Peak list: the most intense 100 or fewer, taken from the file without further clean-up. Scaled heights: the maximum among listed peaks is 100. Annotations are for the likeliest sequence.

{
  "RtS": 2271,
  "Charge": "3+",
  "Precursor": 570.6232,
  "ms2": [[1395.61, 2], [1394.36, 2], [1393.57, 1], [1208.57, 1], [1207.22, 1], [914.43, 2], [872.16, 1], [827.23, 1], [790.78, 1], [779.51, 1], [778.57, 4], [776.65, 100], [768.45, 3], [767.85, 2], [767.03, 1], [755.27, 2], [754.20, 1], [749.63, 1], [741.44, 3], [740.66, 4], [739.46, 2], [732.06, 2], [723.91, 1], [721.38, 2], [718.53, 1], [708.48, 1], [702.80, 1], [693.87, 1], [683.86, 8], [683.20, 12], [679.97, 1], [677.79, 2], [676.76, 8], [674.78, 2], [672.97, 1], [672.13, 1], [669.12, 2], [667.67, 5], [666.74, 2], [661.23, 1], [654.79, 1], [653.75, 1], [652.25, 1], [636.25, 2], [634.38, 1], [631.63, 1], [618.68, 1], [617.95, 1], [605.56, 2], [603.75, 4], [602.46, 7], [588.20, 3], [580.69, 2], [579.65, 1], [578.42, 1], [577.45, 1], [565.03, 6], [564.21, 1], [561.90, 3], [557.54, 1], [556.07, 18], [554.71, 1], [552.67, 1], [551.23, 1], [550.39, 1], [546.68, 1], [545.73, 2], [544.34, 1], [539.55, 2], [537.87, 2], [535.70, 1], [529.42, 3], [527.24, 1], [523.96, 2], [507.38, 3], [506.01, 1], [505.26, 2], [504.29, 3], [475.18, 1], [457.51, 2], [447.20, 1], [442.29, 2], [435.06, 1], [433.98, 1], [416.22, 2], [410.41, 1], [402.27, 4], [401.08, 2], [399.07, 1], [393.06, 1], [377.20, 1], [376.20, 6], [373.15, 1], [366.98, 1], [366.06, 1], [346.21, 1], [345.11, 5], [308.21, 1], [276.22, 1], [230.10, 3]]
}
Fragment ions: no ion series assigned
Proposed peptide: unidentified
Measured neutral mass: 1708.848 Da

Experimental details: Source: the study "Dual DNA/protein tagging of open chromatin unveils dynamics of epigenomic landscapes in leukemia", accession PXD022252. The biological source of the sample is Homo sapiens. Recorded for this sample: material: nuclear lysate; extract: streptavidin enrichment of biotin-tagged chromatin proteins. Proteins were subjected to digestion with trypsin. MS instrument: LTQ Orbitrap | fragmentation: CID. MS2 resolution: low (0.5 m/z tolerance).